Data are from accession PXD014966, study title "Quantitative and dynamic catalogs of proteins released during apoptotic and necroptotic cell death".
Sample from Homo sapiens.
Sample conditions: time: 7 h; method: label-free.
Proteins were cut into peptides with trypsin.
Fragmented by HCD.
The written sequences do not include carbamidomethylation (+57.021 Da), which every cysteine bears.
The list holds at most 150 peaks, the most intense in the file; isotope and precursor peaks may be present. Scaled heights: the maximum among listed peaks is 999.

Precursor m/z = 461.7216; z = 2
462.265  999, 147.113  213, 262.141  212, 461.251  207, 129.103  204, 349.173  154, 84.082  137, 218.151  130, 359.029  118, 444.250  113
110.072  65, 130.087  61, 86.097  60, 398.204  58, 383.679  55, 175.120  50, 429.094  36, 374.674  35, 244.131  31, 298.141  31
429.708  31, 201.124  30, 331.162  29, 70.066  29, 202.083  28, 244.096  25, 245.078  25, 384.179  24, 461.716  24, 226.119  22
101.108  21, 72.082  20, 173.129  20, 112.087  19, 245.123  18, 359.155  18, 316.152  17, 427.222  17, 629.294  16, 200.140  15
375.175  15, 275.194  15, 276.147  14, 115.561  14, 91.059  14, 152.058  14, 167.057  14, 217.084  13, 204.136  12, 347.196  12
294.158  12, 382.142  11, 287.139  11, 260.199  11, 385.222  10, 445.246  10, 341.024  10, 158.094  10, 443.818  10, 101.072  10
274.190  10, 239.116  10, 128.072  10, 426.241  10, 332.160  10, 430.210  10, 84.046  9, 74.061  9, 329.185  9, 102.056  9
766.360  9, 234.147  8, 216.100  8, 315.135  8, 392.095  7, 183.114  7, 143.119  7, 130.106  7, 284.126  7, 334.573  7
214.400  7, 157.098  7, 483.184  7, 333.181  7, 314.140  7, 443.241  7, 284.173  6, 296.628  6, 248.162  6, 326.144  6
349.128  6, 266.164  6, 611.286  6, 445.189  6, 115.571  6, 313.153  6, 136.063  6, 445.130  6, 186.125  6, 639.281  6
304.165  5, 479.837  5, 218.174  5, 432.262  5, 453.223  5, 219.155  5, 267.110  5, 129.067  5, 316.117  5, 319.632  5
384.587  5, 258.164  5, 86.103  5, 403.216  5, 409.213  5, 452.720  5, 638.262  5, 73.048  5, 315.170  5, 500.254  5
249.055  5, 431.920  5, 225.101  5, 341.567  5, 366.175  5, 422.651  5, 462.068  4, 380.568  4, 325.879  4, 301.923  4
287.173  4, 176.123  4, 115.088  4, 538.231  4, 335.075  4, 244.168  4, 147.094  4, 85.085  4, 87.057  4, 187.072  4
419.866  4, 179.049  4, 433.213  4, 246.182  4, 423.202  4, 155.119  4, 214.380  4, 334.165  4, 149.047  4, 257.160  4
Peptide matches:
#1 GVHEDTHK - 99%
Intensity explained: 25%
Backbone bonds with an ion: 7 of 7
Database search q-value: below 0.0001
Protein match: DNA repair protein complementing XP-C cells (XPC, Q01831)
Location: 200-207
Observed mass: 921.429 Da
Stretches of unproven order: none
Peaks accounted for:
y1 147.113
y2 284.173
y3 385.222
y4 500.254
y5 629.294
y6 766.360
y6^2 383.679
y7^2 433.213
b2 157.098
b3 294.158
b4 423.202
b5 538.231
b6 639.281
y1-NH3 130.087
y5-H2O 611.286
y6-H2O^2 374.674
b3-H2O 276.147
a2 129.103
a3 266.164
prec-H2O^2 452.720
int HED 382.142
int HEDT 483.184
Imm-V 72.082
Imm-T 74.061
Imm-E-H2O 84.046
Imm-K-NH3 84.082
Imm-K 101.108
Imm-E 102.056
Imm-H 110.072
Imm-K-NH3 iso1 85.085
a2 iso1 130.106
y6-H2O^2 iso1 375.175
y6^2 iso1 384.179
prec-H2O^2 iso1 453.223